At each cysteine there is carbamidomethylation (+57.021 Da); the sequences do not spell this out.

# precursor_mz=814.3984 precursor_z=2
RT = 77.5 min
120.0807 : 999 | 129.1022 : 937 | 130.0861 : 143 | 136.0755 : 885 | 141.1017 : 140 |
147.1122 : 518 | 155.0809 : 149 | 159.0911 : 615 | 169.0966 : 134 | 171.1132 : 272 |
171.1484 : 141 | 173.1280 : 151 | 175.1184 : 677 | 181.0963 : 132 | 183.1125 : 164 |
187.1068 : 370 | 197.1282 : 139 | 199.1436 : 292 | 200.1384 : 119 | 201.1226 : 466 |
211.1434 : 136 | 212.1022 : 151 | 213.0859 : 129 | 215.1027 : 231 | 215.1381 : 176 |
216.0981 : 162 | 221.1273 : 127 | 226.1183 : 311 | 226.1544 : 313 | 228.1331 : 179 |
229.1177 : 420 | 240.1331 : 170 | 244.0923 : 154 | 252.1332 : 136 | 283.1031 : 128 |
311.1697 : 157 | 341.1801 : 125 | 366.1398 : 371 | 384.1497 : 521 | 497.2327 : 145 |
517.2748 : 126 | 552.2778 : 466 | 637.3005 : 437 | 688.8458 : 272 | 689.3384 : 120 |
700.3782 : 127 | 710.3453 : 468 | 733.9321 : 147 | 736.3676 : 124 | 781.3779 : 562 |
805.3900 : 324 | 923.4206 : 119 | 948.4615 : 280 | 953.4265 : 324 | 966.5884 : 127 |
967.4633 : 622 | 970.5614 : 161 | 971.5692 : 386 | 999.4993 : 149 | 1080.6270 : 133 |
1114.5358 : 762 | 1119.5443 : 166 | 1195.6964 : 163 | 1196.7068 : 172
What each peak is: 147.1122 y(1) +K | 552.2778 y(6) | 710.3453 y(8) +SA | 781.3779 y(9) +A | 967.4633 y(10) +W | 1114.5358 y(11) +F | 129.1022 y(1)-H2O | 130.0861 y(1)-NH3 | 283.1031 b(3)-NH3 | 384.1497 b(4)-NH3 | 497.2327 b(5)-NH3 | 805.3900 parent-H2O++ | 216.0981 int SAG | 120.0807 Imm-F | 159.0911 Imm-W
Sequences that fit:
1. QGNTLFWASAGGSGFK, 90%
Modified residues: none; Cleavages seen: 6 of 15; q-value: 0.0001; Taxon: Phaeocystis antarctica; Stretches of unproven order: Q1-L5, S9-A10, G11-F15

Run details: Biological source: Phaeocystis antarctica. The sample was digested using trypsin. Spectra were acquired on Q Exactive.